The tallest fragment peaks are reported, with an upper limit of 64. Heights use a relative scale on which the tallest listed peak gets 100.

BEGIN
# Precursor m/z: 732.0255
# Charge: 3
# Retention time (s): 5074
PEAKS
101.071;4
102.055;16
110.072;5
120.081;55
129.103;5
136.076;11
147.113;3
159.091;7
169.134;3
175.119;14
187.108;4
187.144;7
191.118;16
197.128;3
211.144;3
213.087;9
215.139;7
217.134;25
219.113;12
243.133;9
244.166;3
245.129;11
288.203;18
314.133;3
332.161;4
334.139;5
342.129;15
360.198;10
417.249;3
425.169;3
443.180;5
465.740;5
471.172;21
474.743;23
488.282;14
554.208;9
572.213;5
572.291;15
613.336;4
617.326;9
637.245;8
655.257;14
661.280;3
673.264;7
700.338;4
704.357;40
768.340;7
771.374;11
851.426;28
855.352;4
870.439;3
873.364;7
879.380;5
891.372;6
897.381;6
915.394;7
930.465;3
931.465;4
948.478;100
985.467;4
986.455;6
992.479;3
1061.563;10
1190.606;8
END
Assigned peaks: 102.055 (Imm-E), 120.081 (Imm-F), 175.119 (y1), 187.144 (int(TI-28)), 191.118 (a2), 197.128 (int(TI-18)), 211.144 (int(LP)), 213.087 (int(PD)), 215.139 (int(TI)), 217.134 (int(PF-28)), 219.113 (b2), 243.133 (int(IE)), 245.129 (int(PF)), 288.203 (y2), 332.161 (int(PFS)), 342.129 (int(PDE)), 417.249 (y3), 465.740 (y8-18^2), 471.172 (int(PDEE)), 474.743 (y8^2), 488.282 (y4), 617.326 (y5), 661.280 (int(PFSEAE)), 673.264 (int(PDEETT)), 704.357 (y6), 851.426 (y7), 873.364 (b8-18), 891.372 (b8), 930.465 (y8-18), 948.478 (y8), 986.455 (b9-18), 1061.563 (y9), 1190.606 (y10)
ID: FAPDEETTIELPFSEAELR
Assignment confidence: high
PTMs: none; Mass error: +3.2 ppm; Matched intensity: 74%; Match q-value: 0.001; Source protein: FACT complex subunit Ssrp1 (Ssrp, Q05344); Protein's organism: Drosophila melanogaster; Neutral mass: 2193.055 Da; Cleavage: one end was not made by the enzyme; Order not shown by the fragments: F1-A2, P3-T8

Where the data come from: The sample derives from Drosophila melanogaster. Digestion enzyme: trypsin. Fragmentation by HCD; spectra measured on Q Exactive.